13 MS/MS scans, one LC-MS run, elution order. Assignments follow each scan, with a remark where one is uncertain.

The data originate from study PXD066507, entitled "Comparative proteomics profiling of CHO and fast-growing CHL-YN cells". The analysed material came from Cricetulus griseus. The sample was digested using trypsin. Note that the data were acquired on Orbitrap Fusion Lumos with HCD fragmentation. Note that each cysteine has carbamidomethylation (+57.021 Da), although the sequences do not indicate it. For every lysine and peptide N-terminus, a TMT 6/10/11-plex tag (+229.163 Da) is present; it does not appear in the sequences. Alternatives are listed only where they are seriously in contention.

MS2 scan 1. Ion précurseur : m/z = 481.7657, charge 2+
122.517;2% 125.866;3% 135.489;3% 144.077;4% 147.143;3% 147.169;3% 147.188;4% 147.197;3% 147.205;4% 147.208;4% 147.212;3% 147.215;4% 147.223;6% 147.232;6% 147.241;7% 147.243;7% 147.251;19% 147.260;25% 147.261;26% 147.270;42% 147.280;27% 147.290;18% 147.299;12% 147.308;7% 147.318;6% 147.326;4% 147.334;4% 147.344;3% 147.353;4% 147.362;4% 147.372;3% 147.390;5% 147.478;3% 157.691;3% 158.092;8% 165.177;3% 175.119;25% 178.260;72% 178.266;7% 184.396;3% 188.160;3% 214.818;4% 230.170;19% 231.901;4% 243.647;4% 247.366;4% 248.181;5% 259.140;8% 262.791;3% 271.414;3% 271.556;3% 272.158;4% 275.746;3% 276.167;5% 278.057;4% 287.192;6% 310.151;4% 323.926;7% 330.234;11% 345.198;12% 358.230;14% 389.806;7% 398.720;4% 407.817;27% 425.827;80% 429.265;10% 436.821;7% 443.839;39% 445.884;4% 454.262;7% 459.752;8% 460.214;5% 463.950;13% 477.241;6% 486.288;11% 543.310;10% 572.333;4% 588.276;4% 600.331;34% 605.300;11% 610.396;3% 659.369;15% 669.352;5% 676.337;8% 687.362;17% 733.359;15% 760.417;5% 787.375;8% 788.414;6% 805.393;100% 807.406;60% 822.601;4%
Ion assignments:
158.092 y1-NH3+
175.119 y1+
230.170 whole tag
259.140 y2-NH3+
276.167 y2+
287.192 b1+
330.234 a2+
358.230 b2+
429.265 b3+
460.214 y5-NH3+
477.241 y5+
486.288 b4+
543.310 b5+
572.333 a6+
588.276 y7-NH3+
600.331 b6+
605.300 y7+
659.369 a7+
669.352 b7-H2O+
676.337 y8+
687.362 b7+
760.417 a8+
788.414 b8+
ID: GAAGGGSTR (confidence 90%)
Modified residues: only the fixed ones
Theoretical neutral mass: 961.5144 Da
Precursor mass error: +2.5 ppm
Share of listed intensity explained: 23%
Protein match: Adenylate cyclase type 5 (Adcy5, A0A9J7FZ19)
Observed mass: 961.517 Da

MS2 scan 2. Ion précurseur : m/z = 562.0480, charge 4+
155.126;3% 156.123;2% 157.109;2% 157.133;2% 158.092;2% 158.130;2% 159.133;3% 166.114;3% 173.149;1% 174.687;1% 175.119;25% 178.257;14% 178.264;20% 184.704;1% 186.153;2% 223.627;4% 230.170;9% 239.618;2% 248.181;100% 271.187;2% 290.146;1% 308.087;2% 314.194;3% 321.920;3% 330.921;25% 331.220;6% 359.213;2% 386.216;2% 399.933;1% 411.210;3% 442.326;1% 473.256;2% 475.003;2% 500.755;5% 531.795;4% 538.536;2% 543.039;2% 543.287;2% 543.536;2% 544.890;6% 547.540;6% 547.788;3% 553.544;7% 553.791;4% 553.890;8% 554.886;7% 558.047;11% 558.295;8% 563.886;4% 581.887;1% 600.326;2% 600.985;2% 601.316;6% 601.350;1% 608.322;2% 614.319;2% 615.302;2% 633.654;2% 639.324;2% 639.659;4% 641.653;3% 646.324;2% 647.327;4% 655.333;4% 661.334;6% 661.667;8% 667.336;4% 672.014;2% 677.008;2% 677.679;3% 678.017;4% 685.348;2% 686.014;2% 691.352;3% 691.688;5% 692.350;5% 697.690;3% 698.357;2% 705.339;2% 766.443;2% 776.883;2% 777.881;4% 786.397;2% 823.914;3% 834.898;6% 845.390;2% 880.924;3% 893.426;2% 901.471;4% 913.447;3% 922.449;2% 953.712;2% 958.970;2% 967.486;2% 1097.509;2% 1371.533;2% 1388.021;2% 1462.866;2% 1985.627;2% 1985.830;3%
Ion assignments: no assignments
ID: none found
Observed mass: 2244.163 Da

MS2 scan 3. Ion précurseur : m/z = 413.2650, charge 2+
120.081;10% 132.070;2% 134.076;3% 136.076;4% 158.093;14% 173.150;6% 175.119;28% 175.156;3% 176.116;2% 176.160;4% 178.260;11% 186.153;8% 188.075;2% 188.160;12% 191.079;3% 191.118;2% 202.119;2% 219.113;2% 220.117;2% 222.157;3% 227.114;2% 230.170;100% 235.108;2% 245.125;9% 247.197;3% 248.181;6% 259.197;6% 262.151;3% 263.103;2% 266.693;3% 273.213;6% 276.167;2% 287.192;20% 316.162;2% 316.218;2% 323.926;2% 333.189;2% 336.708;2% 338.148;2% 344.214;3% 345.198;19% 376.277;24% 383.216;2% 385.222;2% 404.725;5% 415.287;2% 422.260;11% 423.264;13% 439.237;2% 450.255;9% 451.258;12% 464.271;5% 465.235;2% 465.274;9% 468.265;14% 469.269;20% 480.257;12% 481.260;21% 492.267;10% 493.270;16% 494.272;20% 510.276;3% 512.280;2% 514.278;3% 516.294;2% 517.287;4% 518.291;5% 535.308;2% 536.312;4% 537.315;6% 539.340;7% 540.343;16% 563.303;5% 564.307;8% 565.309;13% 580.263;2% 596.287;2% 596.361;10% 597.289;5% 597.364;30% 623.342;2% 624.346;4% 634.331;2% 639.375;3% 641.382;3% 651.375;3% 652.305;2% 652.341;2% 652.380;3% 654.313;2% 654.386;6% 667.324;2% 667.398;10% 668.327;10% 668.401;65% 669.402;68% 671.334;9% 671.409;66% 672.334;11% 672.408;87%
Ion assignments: no assignments
ID: none found
Observed mass: 824.515 Da

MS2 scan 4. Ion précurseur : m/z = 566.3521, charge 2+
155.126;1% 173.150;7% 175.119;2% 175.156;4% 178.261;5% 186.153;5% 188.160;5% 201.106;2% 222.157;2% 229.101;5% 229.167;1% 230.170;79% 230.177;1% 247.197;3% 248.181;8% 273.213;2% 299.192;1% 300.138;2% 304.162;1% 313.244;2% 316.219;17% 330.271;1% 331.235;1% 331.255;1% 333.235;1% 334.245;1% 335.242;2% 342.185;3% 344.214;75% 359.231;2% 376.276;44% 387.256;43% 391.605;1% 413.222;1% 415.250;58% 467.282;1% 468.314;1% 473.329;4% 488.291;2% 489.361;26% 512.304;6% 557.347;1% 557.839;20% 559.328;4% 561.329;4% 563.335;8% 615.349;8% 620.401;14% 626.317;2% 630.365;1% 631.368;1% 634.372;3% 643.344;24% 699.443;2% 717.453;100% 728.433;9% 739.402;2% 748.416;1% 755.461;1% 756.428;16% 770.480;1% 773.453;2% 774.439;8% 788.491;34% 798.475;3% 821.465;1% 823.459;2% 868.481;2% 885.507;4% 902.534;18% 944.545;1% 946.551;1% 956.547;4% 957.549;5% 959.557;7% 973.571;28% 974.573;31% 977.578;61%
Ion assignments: no assignments
ID: unassigned
Observed mass: 1130.690 Da

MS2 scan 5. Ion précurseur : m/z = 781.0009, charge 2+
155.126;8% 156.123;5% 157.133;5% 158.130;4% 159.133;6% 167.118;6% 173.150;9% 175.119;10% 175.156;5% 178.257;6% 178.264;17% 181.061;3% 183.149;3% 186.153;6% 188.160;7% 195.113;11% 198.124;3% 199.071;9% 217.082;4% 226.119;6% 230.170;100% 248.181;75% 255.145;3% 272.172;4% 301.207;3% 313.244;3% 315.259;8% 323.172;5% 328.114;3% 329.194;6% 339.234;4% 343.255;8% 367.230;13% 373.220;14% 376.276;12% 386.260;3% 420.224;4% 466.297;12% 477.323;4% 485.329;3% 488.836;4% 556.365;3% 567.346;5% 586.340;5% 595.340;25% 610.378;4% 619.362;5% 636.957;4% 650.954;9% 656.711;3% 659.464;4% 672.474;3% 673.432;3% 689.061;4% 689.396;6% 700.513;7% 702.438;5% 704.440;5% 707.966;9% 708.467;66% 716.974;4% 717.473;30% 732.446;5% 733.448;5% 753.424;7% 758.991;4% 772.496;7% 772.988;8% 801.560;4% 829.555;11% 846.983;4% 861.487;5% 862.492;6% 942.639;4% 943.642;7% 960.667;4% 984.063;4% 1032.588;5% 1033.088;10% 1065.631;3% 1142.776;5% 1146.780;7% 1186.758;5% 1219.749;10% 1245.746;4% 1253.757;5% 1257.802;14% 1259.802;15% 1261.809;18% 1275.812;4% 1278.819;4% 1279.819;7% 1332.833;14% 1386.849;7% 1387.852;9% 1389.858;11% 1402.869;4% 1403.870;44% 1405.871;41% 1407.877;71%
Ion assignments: no assignments
ID: unknown
Observed mass: 1559.987 Da

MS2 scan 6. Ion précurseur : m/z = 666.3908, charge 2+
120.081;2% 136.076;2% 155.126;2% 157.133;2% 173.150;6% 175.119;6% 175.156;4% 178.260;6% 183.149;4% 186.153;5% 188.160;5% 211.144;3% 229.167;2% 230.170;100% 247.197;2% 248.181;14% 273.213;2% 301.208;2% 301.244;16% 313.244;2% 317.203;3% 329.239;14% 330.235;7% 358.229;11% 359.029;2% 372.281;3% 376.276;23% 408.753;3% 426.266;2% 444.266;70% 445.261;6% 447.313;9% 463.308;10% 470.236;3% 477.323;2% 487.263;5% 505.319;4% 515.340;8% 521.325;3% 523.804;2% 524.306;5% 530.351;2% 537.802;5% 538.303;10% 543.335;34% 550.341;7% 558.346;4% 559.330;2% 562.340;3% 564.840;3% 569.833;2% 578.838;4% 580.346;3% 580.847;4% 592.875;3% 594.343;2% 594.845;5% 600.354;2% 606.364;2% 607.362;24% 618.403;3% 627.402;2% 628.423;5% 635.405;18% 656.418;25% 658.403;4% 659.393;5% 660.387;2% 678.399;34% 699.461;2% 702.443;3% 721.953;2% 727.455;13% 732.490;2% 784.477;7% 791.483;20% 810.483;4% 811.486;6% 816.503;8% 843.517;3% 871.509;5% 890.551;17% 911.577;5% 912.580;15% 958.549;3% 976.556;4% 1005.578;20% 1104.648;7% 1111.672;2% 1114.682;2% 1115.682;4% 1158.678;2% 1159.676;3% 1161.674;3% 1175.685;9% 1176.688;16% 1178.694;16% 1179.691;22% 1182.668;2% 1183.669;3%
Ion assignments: no assignments
ID: no confident match
Observed mass: 1330.767 Da

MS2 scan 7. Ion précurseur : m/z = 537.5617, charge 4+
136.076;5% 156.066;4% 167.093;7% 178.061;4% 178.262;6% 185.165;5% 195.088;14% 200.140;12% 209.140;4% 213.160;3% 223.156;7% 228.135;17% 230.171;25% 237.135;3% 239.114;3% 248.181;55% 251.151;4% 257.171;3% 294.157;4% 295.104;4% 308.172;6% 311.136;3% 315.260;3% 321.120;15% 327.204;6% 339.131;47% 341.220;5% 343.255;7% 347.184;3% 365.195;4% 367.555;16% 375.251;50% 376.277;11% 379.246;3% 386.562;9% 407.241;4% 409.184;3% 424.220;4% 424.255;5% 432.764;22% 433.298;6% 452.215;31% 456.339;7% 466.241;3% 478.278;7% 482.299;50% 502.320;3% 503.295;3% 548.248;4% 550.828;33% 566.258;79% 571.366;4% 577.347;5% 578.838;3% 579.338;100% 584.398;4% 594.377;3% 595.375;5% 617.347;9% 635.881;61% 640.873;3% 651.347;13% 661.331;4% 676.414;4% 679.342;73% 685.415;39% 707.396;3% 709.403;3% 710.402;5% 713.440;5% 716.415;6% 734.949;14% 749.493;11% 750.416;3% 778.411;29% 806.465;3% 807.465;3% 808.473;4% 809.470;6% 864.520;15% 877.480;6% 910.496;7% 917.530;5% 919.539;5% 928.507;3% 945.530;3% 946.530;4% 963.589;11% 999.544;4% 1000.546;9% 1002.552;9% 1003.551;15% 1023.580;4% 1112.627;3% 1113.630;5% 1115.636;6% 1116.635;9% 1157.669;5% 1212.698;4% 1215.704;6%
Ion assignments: no assignments
ID: no confident match
Observed mass: 2146.218 Da

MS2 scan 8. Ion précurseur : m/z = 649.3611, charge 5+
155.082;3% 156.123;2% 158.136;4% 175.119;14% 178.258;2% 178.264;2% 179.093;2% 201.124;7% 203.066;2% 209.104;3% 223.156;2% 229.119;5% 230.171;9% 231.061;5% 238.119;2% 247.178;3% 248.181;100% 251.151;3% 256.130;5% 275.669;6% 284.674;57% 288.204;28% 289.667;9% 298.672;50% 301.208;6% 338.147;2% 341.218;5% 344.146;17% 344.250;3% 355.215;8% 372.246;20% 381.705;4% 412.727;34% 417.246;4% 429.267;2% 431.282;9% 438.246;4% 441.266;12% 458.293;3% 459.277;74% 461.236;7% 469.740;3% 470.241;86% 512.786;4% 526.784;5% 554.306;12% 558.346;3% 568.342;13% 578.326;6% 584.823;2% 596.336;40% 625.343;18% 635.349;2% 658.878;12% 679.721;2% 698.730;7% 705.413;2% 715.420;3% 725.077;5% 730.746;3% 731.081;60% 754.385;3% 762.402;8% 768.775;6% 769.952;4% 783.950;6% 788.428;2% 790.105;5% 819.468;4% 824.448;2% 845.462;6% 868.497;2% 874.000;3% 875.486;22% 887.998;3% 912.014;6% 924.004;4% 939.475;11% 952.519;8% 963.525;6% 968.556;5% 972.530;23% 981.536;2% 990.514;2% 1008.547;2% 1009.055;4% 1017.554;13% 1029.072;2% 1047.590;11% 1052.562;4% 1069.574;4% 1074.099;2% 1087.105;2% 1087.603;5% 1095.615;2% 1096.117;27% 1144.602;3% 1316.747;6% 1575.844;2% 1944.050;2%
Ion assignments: no assignments
ID: no peptide assigned
Observed mass: 3241.769 Da

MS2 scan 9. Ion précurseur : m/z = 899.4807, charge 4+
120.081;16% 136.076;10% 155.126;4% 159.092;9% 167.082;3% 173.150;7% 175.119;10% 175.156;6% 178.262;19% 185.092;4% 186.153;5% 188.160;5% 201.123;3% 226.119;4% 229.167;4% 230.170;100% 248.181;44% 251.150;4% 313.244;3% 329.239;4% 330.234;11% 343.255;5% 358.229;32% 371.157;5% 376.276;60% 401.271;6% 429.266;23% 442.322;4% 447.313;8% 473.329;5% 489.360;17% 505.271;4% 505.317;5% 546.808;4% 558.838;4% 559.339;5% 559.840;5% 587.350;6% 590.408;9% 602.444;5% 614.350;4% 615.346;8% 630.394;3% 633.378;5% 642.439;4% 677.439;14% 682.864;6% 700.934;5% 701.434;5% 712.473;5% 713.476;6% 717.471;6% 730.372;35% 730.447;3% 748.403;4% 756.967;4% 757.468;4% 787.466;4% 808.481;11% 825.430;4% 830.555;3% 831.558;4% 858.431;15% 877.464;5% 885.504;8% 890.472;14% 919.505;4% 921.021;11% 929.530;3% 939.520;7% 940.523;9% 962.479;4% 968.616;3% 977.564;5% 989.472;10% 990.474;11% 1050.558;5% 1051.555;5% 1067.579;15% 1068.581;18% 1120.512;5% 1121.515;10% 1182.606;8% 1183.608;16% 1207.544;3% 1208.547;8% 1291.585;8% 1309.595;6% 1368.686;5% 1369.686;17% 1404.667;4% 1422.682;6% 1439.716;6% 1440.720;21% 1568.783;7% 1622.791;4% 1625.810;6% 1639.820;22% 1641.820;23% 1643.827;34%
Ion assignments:
136.076 immonium Y
159.092 immonium W
230.170 whole tag
376.276 y1+
447.313 y2+
633.378 y4+
748.403 y5+
885.504 b12++
921.021 b13++
977.564 b14++
ID: AMELKPLNVSNNALVWTASDYADGEAK (confidence 70%)
Observed mass: 3593.894 Da

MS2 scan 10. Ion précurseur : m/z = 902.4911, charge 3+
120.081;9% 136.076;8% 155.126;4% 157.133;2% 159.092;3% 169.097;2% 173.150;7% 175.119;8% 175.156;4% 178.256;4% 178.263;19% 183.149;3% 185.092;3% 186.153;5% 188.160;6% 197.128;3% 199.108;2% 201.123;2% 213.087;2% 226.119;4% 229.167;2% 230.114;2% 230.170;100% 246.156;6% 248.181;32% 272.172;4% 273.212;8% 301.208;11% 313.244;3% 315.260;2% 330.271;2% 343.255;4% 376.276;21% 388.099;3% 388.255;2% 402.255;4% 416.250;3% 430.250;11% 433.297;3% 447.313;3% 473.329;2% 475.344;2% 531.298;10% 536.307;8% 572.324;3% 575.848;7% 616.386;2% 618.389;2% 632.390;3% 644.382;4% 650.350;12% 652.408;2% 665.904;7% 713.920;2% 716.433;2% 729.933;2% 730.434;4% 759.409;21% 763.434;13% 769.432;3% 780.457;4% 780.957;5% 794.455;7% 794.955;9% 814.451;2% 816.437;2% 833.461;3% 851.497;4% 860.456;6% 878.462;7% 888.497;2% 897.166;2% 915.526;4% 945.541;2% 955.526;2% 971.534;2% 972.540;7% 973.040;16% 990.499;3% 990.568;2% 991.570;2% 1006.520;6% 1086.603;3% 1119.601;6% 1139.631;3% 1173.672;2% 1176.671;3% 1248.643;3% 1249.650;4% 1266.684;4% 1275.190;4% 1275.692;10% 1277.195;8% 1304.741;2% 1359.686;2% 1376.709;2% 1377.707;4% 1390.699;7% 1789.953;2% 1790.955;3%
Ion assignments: no assignments
ID: none found
Observed mass: 2704.451 Da

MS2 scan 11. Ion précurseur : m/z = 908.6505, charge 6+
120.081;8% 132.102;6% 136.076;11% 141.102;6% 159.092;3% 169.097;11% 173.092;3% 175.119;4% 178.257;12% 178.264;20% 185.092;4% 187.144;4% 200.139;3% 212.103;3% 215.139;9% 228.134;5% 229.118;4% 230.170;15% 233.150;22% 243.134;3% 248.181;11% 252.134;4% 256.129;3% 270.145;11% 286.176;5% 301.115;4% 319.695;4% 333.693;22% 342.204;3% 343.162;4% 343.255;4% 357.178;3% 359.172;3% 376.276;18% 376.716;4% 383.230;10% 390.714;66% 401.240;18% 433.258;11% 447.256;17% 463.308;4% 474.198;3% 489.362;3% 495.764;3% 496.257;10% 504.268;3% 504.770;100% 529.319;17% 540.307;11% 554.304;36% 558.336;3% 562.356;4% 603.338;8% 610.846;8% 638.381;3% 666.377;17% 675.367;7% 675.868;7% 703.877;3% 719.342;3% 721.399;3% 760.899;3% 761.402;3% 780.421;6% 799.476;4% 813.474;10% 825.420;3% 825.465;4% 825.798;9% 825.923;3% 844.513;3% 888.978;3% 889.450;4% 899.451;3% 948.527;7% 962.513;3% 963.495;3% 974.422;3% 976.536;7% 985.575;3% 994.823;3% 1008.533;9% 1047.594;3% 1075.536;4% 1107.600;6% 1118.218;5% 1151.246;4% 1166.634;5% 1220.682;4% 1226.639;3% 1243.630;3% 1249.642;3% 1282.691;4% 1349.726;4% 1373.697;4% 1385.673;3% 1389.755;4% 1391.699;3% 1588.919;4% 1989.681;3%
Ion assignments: no assignments
ID: unknown
Observed mass: 5445.859 Da

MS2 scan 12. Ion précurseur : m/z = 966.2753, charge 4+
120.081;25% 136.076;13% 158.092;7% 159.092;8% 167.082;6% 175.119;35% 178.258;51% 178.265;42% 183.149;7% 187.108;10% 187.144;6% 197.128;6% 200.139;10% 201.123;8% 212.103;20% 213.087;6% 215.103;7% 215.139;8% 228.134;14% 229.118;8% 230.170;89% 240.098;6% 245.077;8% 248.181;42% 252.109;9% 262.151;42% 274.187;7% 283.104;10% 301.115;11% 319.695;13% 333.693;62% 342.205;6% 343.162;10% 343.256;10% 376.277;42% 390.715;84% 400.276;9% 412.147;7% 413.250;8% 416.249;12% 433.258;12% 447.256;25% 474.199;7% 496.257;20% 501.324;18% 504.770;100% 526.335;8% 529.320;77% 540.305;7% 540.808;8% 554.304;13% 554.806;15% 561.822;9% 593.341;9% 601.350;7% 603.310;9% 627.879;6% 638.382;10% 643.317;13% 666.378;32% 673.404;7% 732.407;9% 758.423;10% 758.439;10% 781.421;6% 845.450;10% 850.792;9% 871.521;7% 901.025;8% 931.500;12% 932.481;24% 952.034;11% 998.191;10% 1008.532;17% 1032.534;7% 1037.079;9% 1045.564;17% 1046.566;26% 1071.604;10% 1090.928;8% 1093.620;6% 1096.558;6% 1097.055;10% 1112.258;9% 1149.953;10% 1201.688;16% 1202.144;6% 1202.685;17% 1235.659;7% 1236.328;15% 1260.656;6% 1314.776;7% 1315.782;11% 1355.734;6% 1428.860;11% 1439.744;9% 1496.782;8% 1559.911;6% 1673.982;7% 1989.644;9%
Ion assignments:
120.081 immonium F
158.092 y1-NH3+
159.092 immonium W
175.119 y1+
230.170 whole tag
416.249 b1+
593.341 y5+
758.439 b4+
871.521 b5+
1071.604 b7+
1096.558 y20++
1097.055 y20++ M+1
ID: WLTQIAELEKEQGSLVTAAAQREEEFSALR (confidence 60%)
Observed mass: 3861.072 Da

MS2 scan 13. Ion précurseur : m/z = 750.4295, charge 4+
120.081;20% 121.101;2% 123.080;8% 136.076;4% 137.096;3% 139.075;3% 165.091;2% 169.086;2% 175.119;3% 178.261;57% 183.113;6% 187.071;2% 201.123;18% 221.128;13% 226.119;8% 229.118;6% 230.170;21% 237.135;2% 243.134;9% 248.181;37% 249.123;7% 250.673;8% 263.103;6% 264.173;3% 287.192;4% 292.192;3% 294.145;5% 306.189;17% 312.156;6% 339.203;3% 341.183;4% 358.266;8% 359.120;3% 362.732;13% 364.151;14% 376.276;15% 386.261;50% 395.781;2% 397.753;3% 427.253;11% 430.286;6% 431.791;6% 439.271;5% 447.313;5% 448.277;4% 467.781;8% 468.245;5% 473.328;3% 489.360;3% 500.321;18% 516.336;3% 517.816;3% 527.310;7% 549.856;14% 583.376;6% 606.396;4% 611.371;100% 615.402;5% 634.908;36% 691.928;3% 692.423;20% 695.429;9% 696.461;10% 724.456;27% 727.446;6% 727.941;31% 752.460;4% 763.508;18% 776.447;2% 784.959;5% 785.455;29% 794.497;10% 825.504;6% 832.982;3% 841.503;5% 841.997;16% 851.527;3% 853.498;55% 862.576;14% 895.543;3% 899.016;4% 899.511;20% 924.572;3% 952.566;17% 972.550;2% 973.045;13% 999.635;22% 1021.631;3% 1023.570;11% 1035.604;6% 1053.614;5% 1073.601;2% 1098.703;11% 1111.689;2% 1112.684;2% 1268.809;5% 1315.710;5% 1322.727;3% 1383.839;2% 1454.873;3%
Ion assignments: no assignments
ID: not identified
Observed mass: 2997.689 Da